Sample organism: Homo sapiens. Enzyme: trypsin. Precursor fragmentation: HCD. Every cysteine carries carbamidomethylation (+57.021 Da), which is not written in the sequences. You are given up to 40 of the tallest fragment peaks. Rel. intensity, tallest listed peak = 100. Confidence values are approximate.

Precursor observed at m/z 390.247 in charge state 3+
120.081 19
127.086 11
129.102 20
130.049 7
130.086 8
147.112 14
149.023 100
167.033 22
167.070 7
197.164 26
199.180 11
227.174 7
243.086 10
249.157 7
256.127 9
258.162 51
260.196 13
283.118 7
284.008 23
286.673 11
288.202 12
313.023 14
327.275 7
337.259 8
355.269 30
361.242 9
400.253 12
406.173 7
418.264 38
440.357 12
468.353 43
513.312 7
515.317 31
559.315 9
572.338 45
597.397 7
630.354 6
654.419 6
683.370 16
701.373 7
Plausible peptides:
1. KILLEGPGTLK 99%
Modifications: none
Chemical formula: C54H97N13O15
Calculated mass: 1167.7227 Da
Matched intensity: 59%
Cleavages seen: 8 of 10
From protein: Serine/threonine-protein kinase ULK4 (ULK4, Q96C45)
Taxon: Homo sapiens
Residues whose order the peaks leave open: K1-L3
What each peak is: 147.112 = y1 +K, 260.196 = y2 +L, 361.242 = y3 +T, 418.264 = y4 +G, 515.317 = y5 +P, 258.162 = y5(2+), 572.338 = y6 +G, 286.673 = y6(2+), 355.269 = b3 +KIL, 468.353 = b4 +L, 597.397 = b5 +E, 654.419 = b6 +G, 129.102 = y1-H2O, 130.086 = y1-NH3, 400.253 = y4-H2O, 249.157 = y5-H2O(2+), 683.370 = y7-H2O, 337.259 = b3-H2O, 327.275 = a3, 440.357 = a4, 199.180 = IL-CO internal, 227.174 = IL internal, 256.127 = PGT internal